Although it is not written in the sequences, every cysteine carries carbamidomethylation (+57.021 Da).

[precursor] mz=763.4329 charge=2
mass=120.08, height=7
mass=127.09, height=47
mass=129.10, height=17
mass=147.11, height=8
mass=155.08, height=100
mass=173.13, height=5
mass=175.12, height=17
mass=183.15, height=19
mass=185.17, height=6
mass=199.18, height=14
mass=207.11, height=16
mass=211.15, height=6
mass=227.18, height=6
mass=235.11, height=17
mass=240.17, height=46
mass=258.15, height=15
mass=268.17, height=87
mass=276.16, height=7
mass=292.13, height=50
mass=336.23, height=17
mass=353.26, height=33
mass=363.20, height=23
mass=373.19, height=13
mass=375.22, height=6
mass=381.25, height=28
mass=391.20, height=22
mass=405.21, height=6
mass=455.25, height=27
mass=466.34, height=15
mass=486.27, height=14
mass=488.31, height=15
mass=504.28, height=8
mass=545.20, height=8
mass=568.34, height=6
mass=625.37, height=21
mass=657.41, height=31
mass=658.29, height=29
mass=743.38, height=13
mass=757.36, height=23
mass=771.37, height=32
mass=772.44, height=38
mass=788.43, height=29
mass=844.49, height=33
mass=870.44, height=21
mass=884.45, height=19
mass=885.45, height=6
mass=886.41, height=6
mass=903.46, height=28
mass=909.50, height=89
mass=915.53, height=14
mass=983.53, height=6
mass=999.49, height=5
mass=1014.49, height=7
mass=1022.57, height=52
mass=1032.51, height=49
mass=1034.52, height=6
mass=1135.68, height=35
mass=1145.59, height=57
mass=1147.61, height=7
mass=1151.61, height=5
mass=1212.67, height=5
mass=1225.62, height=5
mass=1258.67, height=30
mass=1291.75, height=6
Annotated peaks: 175.12 y1 +R, 657.41 y6, 772.44 y7 +D, 909.50 y8 +H, 455.25 y8^2, 1022.57 y9 +I, 1135.68 y10 +L, 568.34 y10^2, 1291.75 y12 +GV, 235.11 b2 +SF, 292.13 b3 +G, 391.20 b4 +V, 504.28 b5 +L, 373.19 b4-H2O, 486.27 b5-H2O, 207.11 a2, 363.20 a4, 120.08 immonium F
Peptide call: SFGVLIHDQGIALR (0.99)
Monoisotopic mass: 1524.8413 Da
Error: +6.5 ppm
Share of listed intensity explained: 33%
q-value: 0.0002
Species: Arabidopsis thaliana
Order taken from the database: S1-F2, Q9-L13

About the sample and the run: organism=Arabidopsis thaliana. The sample: strain: Col-0; genotype: wild type; material: seedlings (cotyledons); treatment: lincomycin; time: 6 days after sowing; extract: soluble protein fraction. The sample was digested using trypsin. The instrument used was Q Exactive.